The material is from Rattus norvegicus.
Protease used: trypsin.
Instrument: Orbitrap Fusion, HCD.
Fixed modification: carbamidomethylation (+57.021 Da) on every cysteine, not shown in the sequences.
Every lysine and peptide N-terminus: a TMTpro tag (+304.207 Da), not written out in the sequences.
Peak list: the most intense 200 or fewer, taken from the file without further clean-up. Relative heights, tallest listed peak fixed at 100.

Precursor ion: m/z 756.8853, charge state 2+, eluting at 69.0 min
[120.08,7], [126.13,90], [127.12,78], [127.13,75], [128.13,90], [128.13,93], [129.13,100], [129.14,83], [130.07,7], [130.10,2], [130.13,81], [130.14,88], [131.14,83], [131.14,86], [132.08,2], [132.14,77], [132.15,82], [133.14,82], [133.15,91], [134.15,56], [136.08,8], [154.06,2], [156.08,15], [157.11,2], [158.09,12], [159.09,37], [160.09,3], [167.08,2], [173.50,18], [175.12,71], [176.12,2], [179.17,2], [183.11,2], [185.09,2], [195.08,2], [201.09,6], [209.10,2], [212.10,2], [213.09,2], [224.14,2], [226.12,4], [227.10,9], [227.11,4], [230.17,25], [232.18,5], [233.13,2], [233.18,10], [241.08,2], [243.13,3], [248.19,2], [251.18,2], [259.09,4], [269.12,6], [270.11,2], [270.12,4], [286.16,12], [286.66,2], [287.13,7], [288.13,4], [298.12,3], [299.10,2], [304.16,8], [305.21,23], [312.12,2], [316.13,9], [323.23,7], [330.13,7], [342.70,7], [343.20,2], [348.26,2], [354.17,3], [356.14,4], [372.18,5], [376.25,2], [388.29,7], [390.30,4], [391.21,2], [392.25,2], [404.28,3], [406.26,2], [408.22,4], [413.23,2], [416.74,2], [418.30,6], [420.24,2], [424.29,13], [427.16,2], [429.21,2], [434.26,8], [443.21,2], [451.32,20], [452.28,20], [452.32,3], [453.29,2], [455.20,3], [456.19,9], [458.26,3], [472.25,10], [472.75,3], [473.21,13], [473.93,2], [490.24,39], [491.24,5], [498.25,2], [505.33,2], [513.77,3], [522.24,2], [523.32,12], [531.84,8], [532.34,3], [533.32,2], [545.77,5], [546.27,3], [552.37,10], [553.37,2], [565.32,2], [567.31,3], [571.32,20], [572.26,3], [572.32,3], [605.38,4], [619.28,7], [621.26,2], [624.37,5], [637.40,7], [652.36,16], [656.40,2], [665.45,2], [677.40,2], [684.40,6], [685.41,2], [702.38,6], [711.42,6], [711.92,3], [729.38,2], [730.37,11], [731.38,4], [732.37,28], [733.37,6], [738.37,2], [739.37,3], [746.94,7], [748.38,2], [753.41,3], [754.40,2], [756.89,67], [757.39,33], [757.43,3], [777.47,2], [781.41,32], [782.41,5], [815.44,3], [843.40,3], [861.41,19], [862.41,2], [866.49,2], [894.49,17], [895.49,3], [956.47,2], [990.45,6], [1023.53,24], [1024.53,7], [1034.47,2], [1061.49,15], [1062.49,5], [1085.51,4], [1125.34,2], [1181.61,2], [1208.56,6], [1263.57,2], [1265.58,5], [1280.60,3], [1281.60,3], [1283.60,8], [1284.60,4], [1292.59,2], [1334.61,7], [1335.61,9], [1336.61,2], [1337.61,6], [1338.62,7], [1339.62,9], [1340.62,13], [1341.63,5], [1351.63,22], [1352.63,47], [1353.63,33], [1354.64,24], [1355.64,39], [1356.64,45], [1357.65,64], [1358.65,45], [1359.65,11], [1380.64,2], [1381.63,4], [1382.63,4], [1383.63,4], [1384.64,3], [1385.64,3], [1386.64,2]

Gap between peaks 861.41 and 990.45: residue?
A gap of 129.04 fits glutamate (E), residue mass 129.04.

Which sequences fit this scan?
FAEELEWER, 99%

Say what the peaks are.
120.08 imm(F), 126.13 tag reporter, 127.12 tag reporter, 127.13 tag reporter, 128.13 tag reporter, 128.13 tag reporter, 129.13 tag reporter, 129.14 tag reporter, 130.13 tag reporter, 130.14 tag reporter, 131.14 tag reporter, 131.14 tag reporter, 132.14 tag reporter, 132.15 tag reporter, 133.14 tag reporter, 133.15 tag reporter, 134.15 tag reporter, 157.11 y1-H2O, 158.09 y1-NH3, 159.09 imm(W), 160.09 imm(W) M+1, 175.12 y1, 176.12 y1 M+1, 287.13 y2-NH3, 304.16 y2, 305.21 intact tag, 312.12 AEE-H2O internal, 330.13 AEE internal, 354.17 EEL-H2O internal, 372.18 EEL internal, 424.29 a1, 429.21 LEW internal, 443.21 AEEL internal, 452.28 b1, 453.29 b1 M+1, 473.21 y3-NH3, 490.24 y3, 491.24 y3 M+1, 523.32 b2, 619.28 y4, 624.37 a3, 652.36 b3, 732.37 y5, 733.37 y5 M+1, 748.38 precursor-NH3^2, 753.41 a4, 756.89 precursor^2, 757.39 precursor^2 M+1, 781.41 b4, 782.41 b4 M+1, 843.40 y6-H2O, 861.41 y6, 862.41 y6 M+1, 866.49 a5, 894.49 b5, 895.49 b5 M+1, 990.45 y7, 1023.53 b6, 1024.53 b6 M+1, 1061.49 y8, 1062.49 y8 M+1